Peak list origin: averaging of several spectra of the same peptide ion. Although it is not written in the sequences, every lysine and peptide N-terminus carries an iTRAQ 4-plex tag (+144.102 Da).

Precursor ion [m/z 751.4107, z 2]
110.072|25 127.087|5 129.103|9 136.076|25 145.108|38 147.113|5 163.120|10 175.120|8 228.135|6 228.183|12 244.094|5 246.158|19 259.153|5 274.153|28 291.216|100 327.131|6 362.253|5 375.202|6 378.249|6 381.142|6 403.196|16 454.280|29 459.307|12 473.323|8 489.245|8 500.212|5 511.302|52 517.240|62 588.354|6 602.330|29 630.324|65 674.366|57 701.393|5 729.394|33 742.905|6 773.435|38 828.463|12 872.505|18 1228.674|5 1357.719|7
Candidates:
  EENLVVYGYK: near certain, 99%
Modifications: only the fixed ones | Monoisotopic mass: 1500.8068 Da | Bonds covered: 9 of 9
Peak annotations:
136.076: Y immonium
145.108: whole tag
228.135: internal NL
244.094: internal EN
246.158: a1
274.153: b1
291.216: y1
375.202: a2
403.196: b2
454.280: y2
489.245: a3
500.212: b3-NH3
511.302: y3
517.240: b3
602.330: a4
630.324: b4
674.366: y4
701.393: a5
729.394: b5
742.905: prec-NH3²⁺
773.435: y5
828.463: b6
872.505: y6
1228.674: y9

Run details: Taxon: Plasmodium falciparum. Method used for fragmentation: HCD.